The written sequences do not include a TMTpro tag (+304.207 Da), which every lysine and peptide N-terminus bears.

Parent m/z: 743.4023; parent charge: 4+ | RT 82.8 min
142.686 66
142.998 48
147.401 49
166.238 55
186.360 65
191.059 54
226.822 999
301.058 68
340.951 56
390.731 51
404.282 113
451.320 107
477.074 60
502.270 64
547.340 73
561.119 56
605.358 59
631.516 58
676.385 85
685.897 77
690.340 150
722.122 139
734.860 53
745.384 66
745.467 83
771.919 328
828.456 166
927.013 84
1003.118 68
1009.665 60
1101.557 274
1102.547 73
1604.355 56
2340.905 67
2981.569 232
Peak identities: b2 (547.34); DKG internal (605.36); b3 (676.39); b6²⁺ (685.90); y6 (690.34); b8²⁺ (771.92); b9²⁺ (828.46); b11-NH3²⁺ (927.01); y10 (1101.56)
Likeliest peptide: ELEFDKGDLLTPSNLEESVAR - 90%
Elemental formula: C118[13C]14H214N28[15N]4O44 | Monoisotopic mass: 2969.5843 Da | Precursor error: -1.4 ppm | Backbone bonds with an ion: 7 of 20 | Taxon: Bdellovibrio bacteriovorus

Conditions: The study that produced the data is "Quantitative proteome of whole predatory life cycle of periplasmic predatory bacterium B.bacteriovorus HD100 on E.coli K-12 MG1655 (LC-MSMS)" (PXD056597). The origin of the sample is Bdellovibrio bacteriovorus HD100. The sample: strain: HD100 and K-12 MG1655; material: cell pellet; genotype: wild type; medium: Ca/HEPES buffer. Protease used: trypsin. Source instrument: Orbitrap Fusion Lumos.